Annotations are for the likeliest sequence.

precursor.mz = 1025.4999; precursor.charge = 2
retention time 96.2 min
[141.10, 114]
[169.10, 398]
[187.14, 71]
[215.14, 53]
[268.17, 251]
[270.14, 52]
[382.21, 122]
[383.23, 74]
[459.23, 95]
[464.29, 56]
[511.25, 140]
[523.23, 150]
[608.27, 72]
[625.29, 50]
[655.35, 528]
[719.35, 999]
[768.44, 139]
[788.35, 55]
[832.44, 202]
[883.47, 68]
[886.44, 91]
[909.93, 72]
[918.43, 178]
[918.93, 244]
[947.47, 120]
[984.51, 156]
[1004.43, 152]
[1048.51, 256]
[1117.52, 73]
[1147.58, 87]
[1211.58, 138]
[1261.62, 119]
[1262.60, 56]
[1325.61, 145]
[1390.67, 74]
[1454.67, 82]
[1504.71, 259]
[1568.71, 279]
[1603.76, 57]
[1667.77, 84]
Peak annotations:
* 523.23 = y4
* 719.35 = y6
* 832.44 = y7
* 947.47 = y8
* 1048.51 = y9
* 1211.58 = y10
* 1325.61 = y11
* 1454.67 = y12
* 1568.71 = y13
* 1667.77 = y14
* 918.43 = y16²⁺
* 215.14 = b2
* 383.23 = b4
* 459.23 = y4-CH4SO
* 655.35 = y6-CH4SO
* 768.44 = y7-CH4SO
* 883.47 = y8-CH4SO
* 984.51 = y9-CH4SO
* 1147.58 = y10-CH4SO
* 1261.62 = y11-CH4SO
* 1390.67 = y12-CH4SO
* 1504.71 = y13-CH4SO
* 886.44 = y16-CH4SO²⁺
* 909.93 = y16-NH3²⁺
* 464.29 = b5-H2O
* 187.14 = a2
* 141.10 = internal PA-CO
* 169.10 = internal PA
* 268.17 = internal PAV
* 270.14 = internal TPA
* 382.21 = internal PAVN
* 511.25 = internal PAVNE
* 625.29 = internal PAVNEN
* 918.93 = y16²⁺ 13C
Top candidate: LTPAVNENYTDIPVSNM(ox)R
P(correct): 99%
PTMs: oxidation on M17; Formula: C87H140N24O31S; Calculated mass: 2048.9837 Da; Precursor mass error: +0.8 ppm; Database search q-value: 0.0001; Stretches of unproven order: L1-T2, P3-A4, P13-V14, S15-R18

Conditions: The study's record names Leishmania tarentolae and Trypanosoma cruzi cruzi. The enzyme used for digestion was trypsin. The instrument used was Q Exactive.